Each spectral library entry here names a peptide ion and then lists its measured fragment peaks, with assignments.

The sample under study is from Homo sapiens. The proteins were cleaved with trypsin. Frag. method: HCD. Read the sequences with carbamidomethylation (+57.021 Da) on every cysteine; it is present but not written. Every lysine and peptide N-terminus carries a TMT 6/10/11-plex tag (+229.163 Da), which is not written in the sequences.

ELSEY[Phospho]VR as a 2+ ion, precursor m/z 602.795
> 102.06 ... 16 "imm(E)"
> 110.07 ... 16
> 112.09 ... 20 "imm(R-NH3)"
> 113.12 ... 17
> 115.09 ... 13
> 116.07 ... 11
> 136.06 ... 14
> 147.10 ... 11
> 158.09 ... 26 "y1-NH3"
> 173.15 ... 13
> 175.12 ... 95 "y1"
> 176.16 ... 9
> 216.04 ... 71 "imm(Y(ph))"
> 230.17 ... 77 "cleaved tag"
> 248.18 ... 65
> 331.22 ... 19 "a1"
> 349.67 ... 10
> 359.21 ... 34 "b1"
> 376.28 ... 24
> 385.05 ... 9
> 416.23 ... 14
> 472.30 ... 20 "b2"
> 517.22 ... 13 "y3"
> 553.80 ... 22 "prec-H3PO4 2+"
> 559.33 ... 12 "b3"
> 562.81 ... 100
> 593.79 ... 32 "prec-H2O 2+"
> 627.33 ... 13
> 688.37 ... 54 "b4"
> 698.33 ... 15
> 733.29 ... 20 "y5"
> 746.32 ... 11
> 827.37 ... 13
> 846.38 ... 25 "y6"
> 931.40 ... 35 "b5"
> 1029.43 ... 11
> 1032.44 ... 13
> 1046.45 ... 17
> 1047.45 ... 27
> 1049.46 ... 22
Probability correct: 99%

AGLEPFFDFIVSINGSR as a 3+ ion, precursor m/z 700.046
> 101.07 ... 5
> 102.06 ... 6 "imm(E)"
> 103.05 ... 6
> 110.07 ... 7
> 120.08 ... 100 "imm(F)"
> 136.08 ... 6
> 175.12 ... 13 "y1"
> 185.17 ... 5
> 201.12 ... 5 "SI internal"
> 217.13 ... 12 "PF-CO internal"
> 230.17 ... 20 "cleaved tag"
> 233.17 ... 5
> 245.13 ... 8 "PF internal"
> 248.18 ... 11
> 263.10 ... 11 "FD internal"
> 319.17 ... 6 "y3"
> 349.21 ... 5
> 358.23 ... 8 "b2"
> 376.28 ... 13
> 416.19 ... 6 "y4-NH3"
> 433.22 ... 8 "y4"
> 433.30 ... 6
> 443.32 ... 6 "a3"
> 471.31 ... 13 "b3"
> 507.22 ... 17 "PFFD internal"
> 513.34 ... 5
> 572.36 ... 9 "a4"
> 600.36 ... 73 "b4"
> 633.33 ... 21 "y6"
> 677.42 ... 8
> 697.41 ... 6 "b5"
> 706.43 ... 6
> 732.40 ... 38 "y7"
> 770.95 ... 10
> 816.48 ... 5 "a6"
> 844.48 ... 16 "b6"
> 992.55 ... 7 "y9"
> 1106.57 ... 30 "b8"
> 1253.64 ... 6 "b9"
> 1255.65 ... 5
Probability correct: 99%

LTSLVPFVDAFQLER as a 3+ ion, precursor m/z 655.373
> 110.07 ... 12
> 110.63 ... 8
> 120.08 ... 42 "imm(F)"
> 175.12 ... 26 "y1"
> 217.13 ... 70 "PF-CO internal"
> 220.19 ... 25
> 220.19 ... 8
> 230.17 ... 49 "cleaved tag"
> 245.13 ... 34 "PF internal"
> 248.18 ... 8
> 265.81 ... 8
> 376.28 ... 27
> 473.33 ... 11
> 528.80 ... 8
> 531.33 ... 55 "b3"
> 616.42 ... 15 "a4"
> 626.41 ... 11 "b4-H2O"
> 644.42 ... 100 "b4"
> 649.42 ... 28
> 692.37 ... 9 "y5"
> 743.49 ... 55 "b5"
> 752.42 ... 11
> 763.41 ... 52 "y6"
> 878.44 ... 30 "y7"
> 977.50 ... 33 "y8"
> 1124.57 ... 14 "y9"
> 1221.62 ... 34 "y10"
> 1896.01 ... 11
Probability correct: 99%